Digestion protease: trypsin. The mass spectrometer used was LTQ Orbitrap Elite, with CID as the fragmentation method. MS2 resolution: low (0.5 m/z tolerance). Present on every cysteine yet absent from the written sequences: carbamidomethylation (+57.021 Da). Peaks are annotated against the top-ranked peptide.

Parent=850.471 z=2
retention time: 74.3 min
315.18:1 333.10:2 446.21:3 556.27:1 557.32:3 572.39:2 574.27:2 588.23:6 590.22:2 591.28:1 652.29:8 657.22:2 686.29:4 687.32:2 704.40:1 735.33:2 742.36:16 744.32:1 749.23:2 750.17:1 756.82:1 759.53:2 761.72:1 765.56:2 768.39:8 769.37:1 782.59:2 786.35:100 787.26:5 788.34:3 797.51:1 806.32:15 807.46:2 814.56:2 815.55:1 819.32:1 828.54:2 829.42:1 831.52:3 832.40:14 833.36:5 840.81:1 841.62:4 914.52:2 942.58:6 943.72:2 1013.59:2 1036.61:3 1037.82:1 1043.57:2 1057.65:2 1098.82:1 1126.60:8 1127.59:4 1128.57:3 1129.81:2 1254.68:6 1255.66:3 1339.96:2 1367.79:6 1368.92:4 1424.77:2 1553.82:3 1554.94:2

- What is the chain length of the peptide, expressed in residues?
  It contains 16 residues.

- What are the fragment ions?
  y3 +GEK (333.10), y4 +I (446.21), y5 +Q (574.27), y7 +VI (786.35), y8 +R (942.58), y14++ (765.56), b6 (572.39), b10 (1013.59), b11 +I (1126.60), b12 +Q (1254.68), b13 +I (1367.79), b14 +G (1424.77), b15 +E (1553.82), y5-NH3 (557.32), y15-H2O++ or y15-NH3++ (806.32), parent-H2O++ (841.62), y7 M+1 (787.26), y8 M+1 (943.72), b11 M+1 (1127.59), b12 M+1 (1255.66), b13 M+1 (1368.92), b15 M+1 (1554.94)

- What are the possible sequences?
  - AVNSSLADRVIQIGEK, very strong

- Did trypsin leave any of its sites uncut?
  Cleavage did not occur after R9; the total is 1.